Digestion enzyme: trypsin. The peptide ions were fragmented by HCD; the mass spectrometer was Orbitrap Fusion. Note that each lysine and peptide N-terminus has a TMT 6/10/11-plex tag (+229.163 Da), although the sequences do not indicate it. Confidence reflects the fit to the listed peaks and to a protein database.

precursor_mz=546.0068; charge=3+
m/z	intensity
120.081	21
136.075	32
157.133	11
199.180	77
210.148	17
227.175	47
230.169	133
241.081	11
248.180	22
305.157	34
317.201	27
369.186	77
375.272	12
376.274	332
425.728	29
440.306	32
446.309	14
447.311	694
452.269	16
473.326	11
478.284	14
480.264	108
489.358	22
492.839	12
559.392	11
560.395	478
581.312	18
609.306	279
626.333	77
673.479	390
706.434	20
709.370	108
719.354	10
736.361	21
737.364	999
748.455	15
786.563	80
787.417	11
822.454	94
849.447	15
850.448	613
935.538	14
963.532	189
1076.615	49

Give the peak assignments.
376.274  y1 +K
447.311  y2 +A
560.395  y3 +L
673.479  y4 +L
786.563  y5 +I
317.201  b1 +S
480.264  b2 +Y
609.306  b3 +E
737.364  b4 +Q
850.448  b5 +I
963.532  b6 +I
1076.615  b7 +L
719.354  b4-H2O
452.269  a2
581.312  a3
709.370  a4
822.454  a5
935.538  a6
199.180  internal II-CO
227.175  internal II
136.075  Y immonium
230.169  tag ion

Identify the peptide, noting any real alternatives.
1. SYEQIILLAK: near certain, 99%

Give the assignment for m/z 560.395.
The ion observed at m/z 560.395 is y3. It represents the last 3 residues (LAK), charge 1+.

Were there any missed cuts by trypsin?
No site was missed.

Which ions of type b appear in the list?
b1, b2, b3, b4, b5, b6 and b7.